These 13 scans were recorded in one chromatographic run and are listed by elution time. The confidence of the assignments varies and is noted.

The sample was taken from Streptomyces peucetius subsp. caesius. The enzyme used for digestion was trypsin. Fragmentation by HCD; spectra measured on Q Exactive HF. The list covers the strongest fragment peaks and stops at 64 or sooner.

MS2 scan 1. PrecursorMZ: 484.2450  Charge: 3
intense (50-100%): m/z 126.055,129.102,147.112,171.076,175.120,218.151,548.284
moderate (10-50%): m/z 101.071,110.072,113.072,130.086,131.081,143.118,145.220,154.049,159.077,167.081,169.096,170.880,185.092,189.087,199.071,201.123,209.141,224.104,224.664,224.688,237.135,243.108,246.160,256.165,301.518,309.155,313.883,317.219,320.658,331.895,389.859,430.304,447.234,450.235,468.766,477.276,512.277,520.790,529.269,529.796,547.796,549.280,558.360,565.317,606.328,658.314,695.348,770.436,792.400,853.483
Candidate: ERDKEPFTNSAR via the M+1 peak
Estimated probability: 99%
Formula: C60H96N20O22
Annotation:
y1: 175.12
y2: 246.16
y4: 447.23
y5: 548.28
y6: 695.35
y7: 792.40
b4: 529.27
b5: 658.31
b5-18^2: 320.66

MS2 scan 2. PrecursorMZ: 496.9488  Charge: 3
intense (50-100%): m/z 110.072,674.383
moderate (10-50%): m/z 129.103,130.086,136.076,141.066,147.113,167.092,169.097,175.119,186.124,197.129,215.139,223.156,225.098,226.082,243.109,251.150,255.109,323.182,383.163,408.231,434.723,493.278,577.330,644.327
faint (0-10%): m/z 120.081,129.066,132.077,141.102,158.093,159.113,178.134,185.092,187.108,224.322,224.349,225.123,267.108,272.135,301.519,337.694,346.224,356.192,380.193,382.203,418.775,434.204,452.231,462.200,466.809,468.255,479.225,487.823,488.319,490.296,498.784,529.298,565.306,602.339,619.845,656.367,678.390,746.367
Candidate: HLLEHK[+57.0215]PSTLTR
Estimated probability: 40%
Close rivals: HLLEH[+57.0215]KPSTLTR 30%; none of these 30%
Localization is not certain.
Annotation (top candidate):
y1: 175.12
y4: 490.30
y5: 577.33
y6: 674.38
y6^2: 337.69
y8^2: 498.78
y10^2: 619.85
b2: 251.15
b4: 493.28
b6^2: 408.23
y1-17: 158.09
y3-18^2: 186.12
y6-18: 656.37
b3-18: 346.22
a2: 223.16
internal PS: 185.09
internal TL-18: 197.13
internal TL: 215.14
internal EH: 267.11
internal HK[+57.0215]: 323.18
internal LEH: 380.19
internal LEHK[+57.0215]: 565.31
imm H: 110.07

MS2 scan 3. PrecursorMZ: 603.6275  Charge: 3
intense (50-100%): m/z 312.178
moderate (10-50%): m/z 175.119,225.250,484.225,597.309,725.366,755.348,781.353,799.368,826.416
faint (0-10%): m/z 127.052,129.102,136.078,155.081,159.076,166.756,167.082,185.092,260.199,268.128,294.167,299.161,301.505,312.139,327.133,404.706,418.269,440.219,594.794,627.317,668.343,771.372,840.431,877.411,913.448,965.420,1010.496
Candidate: GN[+0.9840]GGRPTGTPSTGALGDHR
Estimated probability: 90%
Formula: C72H117N27O28
Annotation:
y1: 175.12
y2: 312.18
y4: 484.23
y5: 597.31
y5^2: 299.16
y6: 668.34
y7: 725.37
y8: 826.42
y9: 913.45
y10: 1010.50
b9: 799.37
y2-18: 294.17
y8-18^2: 404.71
b9-18: 781.35
a9: 771.37
internal TG: 159.08
internal PS-18: 167.08
internal PS: 185.09

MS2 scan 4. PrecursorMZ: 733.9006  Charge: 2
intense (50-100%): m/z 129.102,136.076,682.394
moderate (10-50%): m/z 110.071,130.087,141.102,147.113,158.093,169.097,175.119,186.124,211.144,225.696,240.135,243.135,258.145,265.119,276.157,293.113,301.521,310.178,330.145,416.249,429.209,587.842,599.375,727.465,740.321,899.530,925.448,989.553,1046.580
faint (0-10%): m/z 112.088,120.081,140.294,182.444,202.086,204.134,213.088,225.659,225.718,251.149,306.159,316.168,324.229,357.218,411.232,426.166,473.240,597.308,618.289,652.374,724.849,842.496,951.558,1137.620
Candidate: YEK[+57.0215]FDKPLIEK
Estimated probability: 65%
Close rivals: YEKFD[+57.0215]KPLIEK 5%; none of these 30%
Localization is not certain.
Annotation (top candidate):
y1: 147.11
y2: 276.16
y5: 599.38
y6: 727.47
y7: 842.50
y8: 989.55
y9^2: 587.84
y10^2: 652.37
b2: 293.11
b5: 740.32
y1-18: 129.10
y1-17: 130.09
y2-18: 258.15
a2: 265.12
internal PLI: 324.23
imm F: 120.08
imm Y: 136.08

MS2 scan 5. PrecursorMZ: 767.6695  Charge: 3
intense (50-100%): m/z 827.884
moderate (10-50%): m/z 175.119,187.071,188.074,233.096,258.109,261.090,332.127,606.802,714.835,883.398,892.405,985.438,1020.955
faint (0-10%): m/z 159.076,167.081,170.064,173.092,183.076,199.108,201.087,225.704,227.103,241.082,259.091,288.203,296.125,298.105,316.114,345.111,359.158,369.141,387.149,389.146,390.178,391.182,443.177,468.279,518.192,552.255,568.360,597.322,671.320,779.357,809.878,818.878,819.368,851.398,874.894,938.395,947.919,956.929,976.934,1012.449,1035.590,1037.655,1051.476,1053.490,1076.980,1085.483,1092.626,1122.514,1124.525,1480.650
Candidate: MEAGEEPESEAAMAAAEEHRR
Estimated probability: 99%
Formula: C91H145N29O37S2
Annotation:
y1: 175.12
y3: 468.28
y4: 597.32
y11^2: 606.80
y12^2: 671.32
y13^2: 714.84
y14^2: 779.36
y15^2: 827.88
y16^2: 892.41
y17^2: 956.93
y18^2: 985.44
y19^2: 1020.96
y20^2: 1085.48
b2: 261.09
b3: 332.13
b4: 389.15
b5: 518.19
y9-17: 1053.49
y10-17: 1124.53
y15-18^2: 818.88
y15-17^2: 819.37
y16-18^2: 883.40
y17-18^2: 947.92
y19-17^2: 1012.45
a2: 233.10
internal GE-28: 159.08
internal EA-28: 173.09
internal EA-18: 183.08
internal GE: 187.07
internal EP-28: 199.11
internal EA: 201.09
internal EP: 227.10
internal EE-18: 241.08
internal EAG: 258.11
internal EE: 259.09
internal GEE-18: 298.11
internal GEE: 316.11
internal SEAA: 359.16
internal EAGE: 387.15
internal EPES: 443.18
internal EEHR: 552.26

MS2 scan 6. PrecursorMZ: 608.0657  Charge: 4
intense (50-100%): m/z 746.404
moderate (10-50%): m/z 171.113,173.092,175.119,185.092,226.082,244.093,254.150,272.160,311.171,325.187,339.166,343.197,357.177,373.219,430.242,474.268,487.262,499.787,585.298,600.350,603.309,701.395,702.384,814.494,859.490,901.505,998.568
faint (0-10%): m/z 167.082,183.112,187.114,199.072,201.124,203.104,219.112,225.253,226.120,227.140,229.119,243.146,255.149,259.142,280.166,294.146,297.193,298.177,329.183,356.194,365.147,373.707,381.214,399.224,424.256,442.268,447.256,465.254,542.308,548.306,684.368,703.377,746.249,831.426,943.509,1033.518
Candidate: AVTAVATGSTTNHALTTEVETPTR via the M+1 peak
Estimated probability: 90%
Formula: C101H170N30O39
Annotation:
y1: 175.12
y3: 373.22
y3^2: 187.11
y4: 474.27
y5: 603.31
y6: 702.38
y7: 831.43
y9: 1033.52
b2: 171.11
b3: 272.16
b4: 343.20
b5: 442.27
y2-17: 259.14
y3-17: 356.19
y5-18: 585.30
y6-18: 684.37
b3-18: 254.15
b4-18: 325.19
b5-18: 424.26
internal VATG: 329.18

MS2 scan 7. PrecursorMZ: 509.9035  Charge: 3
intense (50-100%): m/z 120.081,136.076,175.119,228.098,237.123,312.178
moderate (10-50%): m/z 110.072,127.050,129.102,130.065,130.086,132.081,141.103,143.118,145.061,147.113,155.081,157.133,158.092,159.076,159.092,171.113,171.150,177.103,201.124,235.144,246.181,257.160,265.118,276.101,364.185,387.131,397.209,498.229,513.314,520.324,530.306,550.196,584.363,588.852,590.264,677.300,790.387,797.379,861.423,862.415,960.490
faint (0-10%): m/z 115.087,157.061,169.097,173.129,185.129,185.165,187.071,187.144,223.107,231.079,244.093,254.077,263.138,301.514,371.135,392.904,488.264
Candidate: [+57.0215]-DMTYVALSYDHR
Estimated probability: 55%
Close rivals: DM[+57.0215]TYVALSYDHR 10%; D[+57.0215]MTYVALSYDHR 10%; none of these 25%
Localization is not certain.
Annotation (top candidate):
y1: 175.12
y2: 312.18
y4: 590.26
y5: 677.30
y6: 790.39
y7: 861.42
y8: 960.49
y1-17: 158.09
b3-18: 387.13
b4-18: 550.20
a1: 145.06
a2: 276.10
internal TYV: 364.19
imm H: 110.07
imm Y: 136.08

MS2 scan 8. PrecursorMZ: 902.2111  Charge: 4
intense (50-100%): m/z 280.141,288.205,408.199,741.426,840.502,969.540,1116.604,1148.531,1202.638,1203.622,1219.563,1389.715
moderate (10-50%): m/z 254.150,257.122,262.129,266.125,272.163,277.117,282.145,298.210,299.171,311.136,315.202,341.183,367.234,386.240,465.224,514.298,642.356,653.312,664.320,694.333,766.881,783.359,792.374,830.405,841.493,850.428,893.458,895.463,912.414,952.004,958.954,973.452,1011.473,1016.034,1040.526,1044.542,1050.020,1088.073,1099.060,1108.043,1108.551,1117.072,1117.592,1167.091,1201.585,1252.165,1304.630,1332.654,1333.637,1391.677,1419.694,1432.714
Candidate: AAHQGGAAQGGGGERPKPAATGSTVWSFEVVQQAAPK via the M+2 peak
Estimated probability: 90%
Formula: C156H243N49O50
Annotation:
y3: 315.20
y4: 386.24
y5: 514.30
y6: 642.36
y7: 741.43
y8: 840.50
y9: 969.54
y10: 1116.60
y12: 1389.72
b3: 280.14
b4: 408.20
b5: 465.22
b8: 664.32
b9: 792.37
b15^2: 653.31
b25^2: 1108.04
b3-18: 262.13
internal QQ: 257.12
internal HQ: 266.13
internal FE: 277.12
internal PAAT: 341.18
b25^2+i: 1108.55

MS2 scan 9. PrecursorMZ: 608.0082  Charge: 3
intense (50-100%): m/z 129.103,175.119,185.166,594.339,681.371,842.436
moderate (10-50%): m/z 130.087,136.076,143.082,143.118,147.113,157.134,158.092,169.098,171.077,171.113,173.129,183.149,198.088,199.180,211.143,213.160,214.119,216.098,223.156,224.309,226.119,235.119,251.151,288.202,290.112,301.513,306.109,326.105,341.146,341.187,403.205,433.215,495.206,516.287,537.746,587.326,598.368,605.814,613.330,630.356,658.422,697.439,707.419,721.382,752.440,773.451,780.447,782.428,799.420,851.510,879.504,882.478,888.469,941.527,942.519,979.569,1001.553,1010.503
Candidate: RELGPGAVVVPDQIVDR via the M+2 peak
Estimated probability: 90%
Formula: C79H134N24O25
Annotation:
y1: 175.12
y5: 630.36
y7: 842.44
b7: 681.37
b7^2: 341.19
b9: 879.50
y1-17: 158.09
y5-17: 613.33
a9: 851.51
internal PGA: 226.12
internal PDQ: 341.15

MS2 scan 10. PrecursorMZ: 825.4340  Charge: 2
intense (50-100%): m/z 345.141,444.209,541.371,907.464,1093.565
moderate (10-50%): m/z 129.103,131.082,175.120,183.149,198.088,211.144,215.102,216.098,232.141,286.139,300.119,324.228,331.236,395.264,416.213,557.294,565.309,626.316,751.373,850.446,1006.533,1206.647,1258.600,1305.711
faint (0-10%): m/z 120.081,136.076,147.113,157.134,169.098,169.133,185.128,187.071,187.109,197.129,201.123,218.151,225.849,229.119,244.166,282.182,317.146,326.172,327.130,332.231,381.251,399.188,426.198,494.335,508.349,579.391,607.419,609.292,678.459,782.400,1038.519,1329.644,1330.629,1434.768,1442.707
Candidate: [+57.0215]-TGEVLSVGVGEGYLGR
Estimated probability: 70%
Close rivals: none of these 30%
Annotation:
y1: 175.12
y2: 232.14
y5: 565.31
y7: 751.37
y8: 850.45
y9: 907.46
y10: 1006.53
y11: 1093.57
y12: 1206.65
y13: 1305.71
y14: 1434.77
b2: 216.10
b3: 345.14
b4: 444.21
b5: 557.29
b2-18: 198.09
b3-18: 327.13
b4-18: 426.20
b6-18: 626.32
b8-18: 782.40
a1: 131.08
a3: 317.15
a4: 416.21
internal SV-18: 169.10
internal GE: 187.07
internal SV: 187.11
internal LS: 201.12
internal EV: 229.12
internal GEV: 286.14
imm Y: 136.08

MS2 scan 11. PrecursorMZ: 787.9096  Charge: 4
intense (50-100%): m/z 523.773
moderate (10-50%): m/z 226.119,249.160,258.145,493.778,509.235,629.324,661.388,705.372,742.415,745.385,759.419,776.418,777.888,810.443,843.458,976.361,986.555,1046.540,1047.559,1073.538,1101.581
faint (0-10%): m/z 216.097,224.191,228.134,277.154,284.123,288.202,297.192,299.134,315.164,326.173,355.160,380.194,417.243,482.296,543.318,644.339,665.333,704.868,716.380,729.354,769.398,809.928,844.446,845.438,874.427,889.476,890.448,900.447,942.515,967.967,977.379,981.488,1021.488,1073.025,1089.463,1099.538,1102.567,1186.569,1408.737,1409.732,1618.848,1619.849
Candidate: SLGASFVQVNPLHSGVPGAPADPSPYRPSSR via the M+1 peak
Estimated probability: 90%
Formula: C139H215N41O43
Annotation:
y9: 1046.54
y9^2: 523.77
y12^2: 665.33
y14^2: 729.35
y15^2: 777.89
y19^2: 967.97
y21^2: 1073.03
b3: 258.15
b9: 889.48
y7-18: 844.45
y7-17: 845.44
y18-18^2: 890.45
b7-18: 644.34
internal GAS: 216.10
internal PGA: 226.12
internal PAD: 284.12
internal APAD: 355.16
internal PGAPAD: 509.24

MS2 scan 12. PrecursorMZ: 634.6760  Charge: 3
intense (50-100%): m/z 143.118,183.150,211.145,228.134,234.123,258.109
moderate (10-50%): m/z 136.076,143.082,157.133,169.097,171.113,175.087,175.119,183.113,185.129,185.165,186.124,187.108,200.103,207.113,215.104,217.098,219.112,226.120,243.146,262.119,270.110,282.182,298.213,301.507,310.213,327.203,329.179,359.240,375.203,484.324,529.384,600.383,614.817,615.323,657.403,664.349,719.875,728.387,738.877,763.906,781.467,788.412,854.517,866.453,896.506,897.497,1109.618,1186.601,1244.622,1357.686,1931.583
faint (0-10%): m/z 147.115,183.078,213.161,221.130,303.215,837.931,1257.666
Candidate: [+57.0215]-IGVVTFPGTLDDRDALR
Estimated probability: 40%
Close rivals: none of these 60%
Annotation:
y1: 175.12
y3: 359.24
y11^2: 614.82
y13^2: 738.88
y14^2: 788.41
y16^2: 866.45
b1: 171.11
b2: 228.13
b3: 327.20
y12-18: 1357.69
a1: 143.12
y11^2+i: 615.32

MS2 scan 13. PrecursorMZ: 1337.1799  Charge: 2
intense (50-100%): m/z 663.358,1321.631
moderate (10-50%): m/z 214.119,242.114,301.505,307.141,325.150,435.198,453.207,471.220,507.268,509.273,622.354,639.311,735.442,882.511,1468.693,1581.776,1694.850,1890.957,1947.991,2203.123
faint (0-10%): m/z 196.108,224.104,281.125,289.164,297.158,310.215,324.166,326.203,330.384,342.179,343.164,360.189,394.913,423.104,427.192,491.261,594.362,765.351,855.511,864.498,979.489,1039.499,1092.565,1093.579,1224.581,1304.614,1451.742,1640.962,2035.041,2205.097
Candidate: [+57.0215]-PSTQPASGPVLLFPGQGGFDGVAFNR
Estimated probability: 75%
Close rivals: none of these 25%
Annotation:
y2: 289.16
y4: 507.27
y6: 663.36
y10: 1039.50
y12: 1224.58
y13: 1321.63
y14: 1468.69
y15: 1581.78
y16: 1694.85
y18: 1890.96
y19: 1947.99
y20: 2035.04
y22: 2203.12
b2: 242.11
b3: 343.16
b4: 471.22
b6: 639.31
b10: 979.49
b11: 1092.57
y13-17: 1304.61
b2-18: 224.10
b3-18: 325.15
b4-18: 453.21
b8-18: 765.35
a2: 214.12
internal QPA: 297.16
internal PVL: 310.22
internal PASGPV: 509.27